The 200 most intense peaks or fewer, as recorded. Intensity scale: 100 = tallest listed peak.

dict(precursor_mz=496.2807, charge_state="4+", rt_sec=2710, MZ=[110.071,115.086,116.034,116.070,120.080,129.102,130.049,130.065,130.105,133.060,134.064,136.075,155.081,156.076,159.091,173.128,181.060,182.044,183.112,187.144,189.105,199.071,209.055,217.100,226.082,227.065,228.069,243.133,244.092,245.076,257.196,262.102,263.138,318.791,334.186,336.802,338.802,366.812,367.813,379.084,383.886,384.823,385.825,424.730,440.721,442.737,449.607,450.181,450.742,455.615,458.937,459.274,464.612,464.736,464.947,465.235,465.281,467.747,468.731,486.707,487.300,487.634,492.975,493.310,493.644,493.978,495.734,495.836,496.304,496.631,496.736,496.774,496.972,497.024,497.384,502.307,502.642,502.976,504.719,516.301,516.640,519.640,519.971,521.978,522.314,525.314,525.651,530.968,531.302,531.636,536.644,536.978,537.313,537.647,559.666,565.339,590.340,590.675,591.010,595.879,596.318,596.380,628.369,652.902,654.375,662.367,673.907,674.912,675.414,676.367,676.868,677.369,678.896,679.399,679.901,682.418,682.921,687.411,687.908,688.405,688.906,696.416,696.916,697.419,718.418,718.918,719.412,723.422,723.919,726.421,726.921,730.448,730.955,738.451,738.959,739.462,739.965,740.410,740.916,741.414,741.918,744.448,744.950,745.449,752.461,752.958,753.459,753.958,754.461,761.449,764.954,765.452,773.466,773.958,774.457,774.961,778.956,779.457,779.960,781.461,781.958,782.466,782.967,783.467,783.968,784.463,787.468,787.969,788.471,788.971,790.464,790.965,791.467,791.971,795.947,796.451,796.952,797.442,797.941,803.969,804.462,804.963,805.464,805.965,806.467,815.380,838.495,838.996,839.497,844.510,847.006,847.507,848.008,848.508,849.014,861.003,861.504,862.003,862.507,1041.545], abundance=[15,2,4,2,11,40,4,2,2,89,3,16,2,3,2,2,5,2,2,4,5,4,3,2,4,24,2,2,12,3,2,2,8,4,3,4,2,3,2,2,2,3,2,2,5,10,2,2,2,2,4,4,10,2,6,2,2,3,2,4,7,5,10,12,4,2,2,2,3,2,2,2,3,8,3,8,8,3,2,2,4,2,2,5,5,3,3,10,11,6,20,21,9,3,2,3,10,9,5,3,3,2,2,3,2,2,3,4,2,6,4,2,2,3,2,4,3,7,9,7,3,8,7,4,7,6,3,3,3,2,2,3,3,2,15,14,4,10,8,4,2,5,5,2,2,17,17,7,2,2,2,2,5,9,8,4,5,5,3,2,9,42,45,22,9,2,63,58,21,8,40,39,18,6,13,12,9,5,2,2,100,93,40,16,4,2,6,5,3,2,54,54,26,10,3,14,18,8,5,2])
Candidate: KKLRVFVYRNSLCIEN (prob. 0.99)
Chemical formula: C89H148N26O23S
Calculated mass: 1981.0931 Da
Precursor mass error: +0.3 ppm
Intensity explained: 40%
From protein: Transforming growth factor-beta-induced protein ig-h3 (TGFBI, Q15582)
Location: 461-476
Order taken from the database: L3-R9
Peak identities:
804.462,b13²⁺
804.963,b13²⁺ 13C
133.060,y1
805.464,b13²⁺ 13C2
129.102,b2²⁺
536.978,b13³⁺ 13C
536.644,b13³⁺
861.504,b14²⁺ 13C
752.958,b12²⁺
753.459,b12²⁺ 13C
805.965,b13²⁺ 13C3
136.075,immonium Y
861.003,b14²⁺
795.947,b13-NH3²⁺
244.092,y2-H2O
796.451,b13-NH3²⁺ 13C
120.080,immonium F
464.612,b11³⁺
537.313,b13³⁺ 13C2
687.908,b11-NH3²⁺
796.952,b13-NH3²⁺ 13C2
862.003,b14²⁺ 13C2
696.416,b11²⁺
502.307,b12³⁺
502.642,b12³⁺ 13C
687.411,b11-H2O²⁺
688.405,b11-NH3²⁺ 13C
696.916,b11²⁺ 13C
753.958,b12²⁺ 13C2
464.947,b11³⁺ 13C
862.507,b14²⁺ 13C3
744.950,b12-NH3²⁺ 13C
744.448,b12-NH3²⁺
116.034,y1-NH3
697.419,b11²⁺ 13C2
245.076,y2-NH3
134.064,y1 13C
502.976,b12³⁺ 13C2
688.906,b11-NH3²⁺ 13C2
537.647,b13³⁺ 13C3
595.879,b9²⁺
652.902,b10²⁺
465.281,b11³⁺ 13C2
596.380,b9²⁺ 13C
754.461,b12²⁺ 13C3
745.449,b12-NH3²⁺ 13C2
257.196,b2
262.102,y2

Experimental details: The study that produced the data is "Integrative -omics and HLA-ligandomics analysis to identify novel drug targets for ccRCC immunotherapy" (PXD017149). Sample origin: Homo sapiens. Recorded for this sample: material: tumor tissue; clinical group: clear cell renal cell carcinoma; extract: HLA class II peptides (Tü39 and L243 immunoprecipitation). There was no protease digestion in this experiment. Spectra were acquired by HCD fragmentation; the instrument was LTQ Orbitrap.